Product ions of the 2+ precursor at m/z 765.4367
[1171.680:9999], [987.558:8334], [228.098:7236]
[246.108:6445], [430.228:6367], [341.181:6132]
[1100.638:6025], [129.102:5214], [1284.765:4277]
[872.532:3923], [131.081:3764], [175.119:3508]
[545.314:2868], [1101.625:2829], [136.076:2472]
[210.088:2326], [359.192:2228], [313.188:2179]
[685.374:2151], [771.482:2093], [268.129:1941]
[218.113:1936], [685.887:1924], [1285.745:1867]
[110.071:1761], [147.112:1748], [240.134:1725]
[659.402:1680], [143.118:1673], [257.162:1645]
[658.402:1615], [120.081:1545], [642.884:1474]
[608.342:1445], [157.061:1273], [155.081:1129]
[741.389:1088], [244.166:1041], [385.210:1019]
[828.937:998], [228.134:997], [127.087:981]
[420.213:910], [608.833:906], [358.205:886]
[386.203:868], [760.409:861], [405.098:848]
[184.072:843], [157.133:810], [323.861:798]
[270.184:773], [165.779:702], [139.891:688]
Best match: [Carbamidomethyl]-TSIAIDTIINQKR (moderate, 70%) or something unlisted (very low, 30%)
Measured neutral mass: 1528.859 Da
Peak labels: y10+ (1171.68); y8+ (987.56); b2-H2O+ (228.10); b2+ (246.11); b4+ (430.23); b3-H2O+ (341.18); y9+ (1100.64); y11+ (1284.77); y7+ (872.53); a1+ (131.08); y1+ (175.12); y4+ (545.31); b3+ (359.19); y6+ (771.48); a2+ (218.11); int(QK) (257.16); y5+ (658.40); y11++ (642.88); int(IN) (228.13)

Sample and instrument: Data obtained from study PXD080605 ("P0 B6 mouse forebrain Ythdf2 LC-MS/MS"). The material is from Mus musculus. Sample details: strain: C57BL/6; material: forebrain; time: postnatal day 0; genotype: Mettl14 conditional knockout (Nestin-Cre); treatment: Ythdf2 antibody pull-down; extract: co-immunoprecipitation, in-gel digest. The digestion used trypsin. Spectra were recorded on Q Exactive Plus using HCD fragmentation.